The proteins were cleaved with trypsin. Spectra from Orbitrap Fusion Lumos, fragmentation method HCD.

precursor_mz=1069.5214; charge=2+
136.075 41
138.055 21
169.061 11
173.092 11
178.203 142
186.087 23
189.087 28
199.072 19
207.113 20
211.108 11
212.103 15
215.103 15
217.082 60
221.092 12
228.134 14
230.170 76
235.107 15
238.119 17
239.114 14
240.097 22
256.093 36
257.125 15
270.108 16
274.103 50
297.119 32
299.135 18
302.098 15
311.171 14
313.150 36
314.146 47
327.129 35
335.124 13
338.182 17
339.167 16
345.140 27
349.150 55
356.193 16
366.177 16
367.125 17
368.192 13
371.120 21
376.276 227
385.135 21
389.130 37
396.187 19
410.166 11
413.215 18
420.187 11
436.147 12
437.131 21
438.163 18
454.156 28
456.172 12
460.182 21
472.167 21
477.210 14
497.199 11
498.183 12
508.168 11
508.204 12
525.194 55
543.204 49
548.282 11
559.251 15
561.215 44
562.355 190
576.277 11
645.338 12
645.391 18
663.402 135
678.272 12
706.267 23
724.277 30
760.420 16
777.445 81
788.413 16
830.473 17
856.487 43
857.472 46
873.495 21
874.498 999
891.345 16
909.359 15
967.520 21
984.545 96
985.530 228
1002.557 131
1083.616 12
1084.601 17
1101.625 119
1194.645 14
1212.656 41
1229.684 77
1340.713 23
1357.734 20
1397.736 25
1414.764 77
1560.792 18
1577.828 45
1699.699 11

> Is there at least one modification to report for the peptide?
Yes, it has a TMT 6/10/11-plex tag on K17.

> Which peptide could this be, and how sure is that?
SEGDTAYGQQVQPNTWK(+229.16)
Estimated probability: 99%

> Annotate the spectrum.
| m/z | ion |
|---|---|
| 136.075 | imm(Y) |
| 173.092 | int(TA) |
| 186.087 | int(GQ) |
| 189.087 | a2 |
| 199.072 | b2-H2O |
| 207.113 | int(AY-CO) |
| 212.103 | int(PN) |
| 217.082 | b2 |
| 221.092 | int(YG) |
| 228.134 | int(QV) |
| 230.170 | tag ion |
| 235.107 | int(AY) |
| 256.093 | b3-H2O |
| 257.125 | int(QQ) |
| 274.103 | b3 |
| 302.098 | int(EGD) |
| 313.150 | int(PNT) |
| 314.146 | int(GQQ) |
| 345.140 | int(GDTA) |
| 349.150 | int(YGQ) |
| 356.193 | int(QQV) |
| 371.120 | b4-H2O |
| 376.276 | y1 |
| 389.130 | b4 |
| 413.215 | int(GQQV) |
| 420.187 | int(AYGQ) |
| 472.167 | b5-H2O |
| 477.210 | int(YGQQ) |
| 543.204 | b6-H2O |
| 561.215 | b6 |
| 562.355 | y2 |
| 645.391 | y3-H2O |
| 663.402 | y3 |
| 706.267 | b7-H2O |
| 724.277 | b7 |
| 760.420 | y4-NH3 |
| 777.445 | y4 |
| 856.487 | y5-H2O |
| 857.472 | y5-NH3 |
| 874.498 | y5 |
| 891.345 | b9-H2O |
| 909.359 | b9 |
| 984.545 | y6-H2O |
| 985.530 | y6-NH3 |
| 1002.557 | y6 |
| 1083.616 | y7-H2O |
| 1084.601 | y7-NH3 |
| 1101.625 | y7 |
| 1212.656 | y8-NH3 |
| 1229.684 | y8 |
| 1340.713 | y9-NH3 |
| 1357.734 | y9 |
| 1397.736 | y10-NH3 |
| 1414.764 | y10 |
| 1560.792 | y11-NH3 |
| 1577.828 | y11 |

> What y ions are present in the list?
y1, y2, y3, y4, y5, y6, y7, y8, y9, y10 and y11.

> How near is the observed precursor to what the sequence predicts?
m/z calculated: 1069.5212. Resulting error: +0.2 ppm.